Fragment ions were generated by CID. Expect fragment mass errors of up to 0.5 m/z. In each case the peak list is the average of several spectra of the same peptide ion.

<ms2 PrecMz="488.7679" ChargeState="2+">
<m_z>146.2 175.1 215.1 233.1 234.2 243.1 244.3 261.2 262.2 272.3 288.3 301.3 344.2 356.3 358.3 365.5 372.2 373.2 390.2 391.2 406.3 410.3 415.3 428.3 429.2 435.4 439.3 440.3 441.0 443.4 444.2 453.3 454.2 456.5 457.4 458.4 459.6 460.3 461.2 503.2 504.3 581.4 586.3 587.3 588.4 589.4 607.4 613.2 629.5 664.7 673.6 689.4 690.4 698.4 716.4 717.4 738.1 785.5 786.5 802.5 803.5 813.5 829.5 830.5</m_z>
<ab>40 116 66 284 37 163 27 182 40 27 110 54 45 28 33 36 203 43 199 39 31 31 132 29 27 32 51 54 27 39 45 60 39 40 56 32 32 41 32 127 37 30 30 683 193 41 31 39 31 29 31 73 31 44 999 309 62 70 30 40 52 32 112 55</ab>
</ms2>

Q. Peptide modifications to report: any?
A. Yes. The peptide carries the following: oxidation on M1.

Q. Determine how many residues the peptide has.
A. 7 residues.

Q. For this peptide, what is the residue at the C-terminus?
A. R, that is, arginine.

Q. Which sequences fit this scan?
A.
1. M[Oxidation]IEWIIR, probability 98%

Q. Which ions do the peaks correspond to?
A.
  716.4 y5
  587.3 y4
  717.4 y5 isotope
  233.1 a2
  372.2 b3-H2O
  390.2 b3
  588.4 y4 isotope
  261.2 b2
  243.1 b2-H2O
  415.3 y6++
  175.1 y1
  829.5 y6
  288.3 y2
  689.4 b5
  830.5 y6 isotope
  698.4 y5-H2O
  802.5 b6
  391.2 b3 isotope
  690.4 b5 isotope

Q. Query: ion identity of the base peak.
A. Ion y5 is the peak at m/z 716.4: the last 5 residues (EWIIR), charge 1+.

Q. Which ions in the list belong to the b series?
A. b2, b3, b5 and b6.

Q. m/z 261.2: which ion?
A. The ion at m/z 261.2 is b2, corresponding to the first 2 residues (MI), charge 1+.